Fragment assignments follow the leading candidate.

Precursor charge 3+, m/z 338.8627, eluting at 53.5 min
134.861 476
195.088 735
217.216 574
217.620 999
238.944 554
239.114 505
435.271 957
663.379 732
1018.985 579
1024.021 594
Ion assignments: 435.27 y3; 663.38 y5
Rank 1: ITHIDFLR
P(correct): 0.90
Alternative assignments: none found
PTMs: none
Formula: C47H75N13O12
Calculated monoisotopic mass: 1013.5658 Da
Error: +0.4 ppm
Explained intensity: 25%
Bond coverage: 2 of 7
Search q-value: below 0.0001
Protein: Large ribosomal subunit protein bL25 (rplY, B4ET93)
Taxon: Proteus mirabilis
Observed mass: 1013.566 Da
Order not shown by the fragments: I1-H3, I4-D5, F6-R8

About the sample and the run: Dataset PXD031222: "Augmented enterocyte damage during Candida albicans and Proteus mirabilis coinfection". Species in the dataset: Candida albicans and Proteus mirabilis HI4320. Sample conditions: strain: HI4320; medium: KBM cell culture medium; treatment: none (unconditioned medium); time: 5 h. The digestion used trypsin. Mass spectrometer used: Q Exactive HF.